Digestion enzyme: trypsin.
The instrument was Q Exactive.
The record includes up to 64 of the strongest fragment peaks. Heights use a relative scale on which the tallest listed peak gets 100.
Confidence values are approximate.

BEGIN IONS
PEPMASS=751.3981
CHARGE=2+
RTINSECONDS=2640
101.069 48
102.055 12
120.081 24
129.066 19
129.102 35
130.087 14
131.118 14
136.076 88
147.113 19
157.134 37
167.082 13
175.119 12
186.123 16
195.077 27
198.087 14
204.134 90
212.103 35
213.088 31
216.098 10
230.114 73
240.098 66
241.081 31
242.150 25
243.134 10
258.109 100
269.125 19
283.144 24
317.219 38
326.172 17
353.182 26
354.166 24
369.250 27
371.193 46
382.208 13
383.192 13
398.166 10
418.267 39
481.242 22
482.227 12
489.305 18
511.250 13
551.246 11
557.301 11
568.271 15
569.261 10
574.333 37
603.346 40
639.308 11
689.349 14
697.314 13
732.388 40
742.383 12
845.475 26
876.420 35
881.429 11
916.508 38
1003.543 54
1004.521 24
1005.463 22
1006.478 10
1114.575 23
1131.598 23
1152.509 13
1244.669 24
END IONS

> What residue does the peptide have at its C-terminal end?
Lysine, written K.

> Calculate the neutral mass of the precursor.
The value is 1500.782 Da, the product of (m/z − 1.00728) and 2.

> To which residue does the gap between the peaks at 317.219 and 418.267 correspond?
The residue matching the gap of 101.048 is threonine (T), residue mass 101.048.

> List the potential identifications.
QEIQSALENATLGK
Assignment confidence: 99%

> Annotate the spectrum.
101.069 = a1 | 102.055 = Imm-E | 129.102 = y1-H2O | 130.087 = y1-NH3 | 147.113 = y1 | 186.123 = y2-H2O | 198.087 = int QS-H2O | 204.134 = y2 | 216.098 = int QS | 230.114 = a2 | 240.098 = b2-H2O | 241.081 = b2-NH3 | 242.150 = int IQ | 243.134 = int EI | 258.109 = b2 | 317.219 = y3 | 353.182 = b3-H2O | 354.166 = b3-NH3 | 371.193 = b3 | 418.267 = y4 | 481.242 = b4-H2O | 482.227 = b4-NH3 | 489.305 = y5 | 557.301 = y11-H2O++ | 568.271 = b5-H2O | 569.261 = b5-NH3 | 603.346 = y6 | 639.308 = b6-H2O | 732.388 = y7 | 845.475 = y8 | 881.429 = b8-H2O | 916.508 = y9 | 1003.543 = y10 | 1114.575 = y11-NH3 | 1131.598 = y11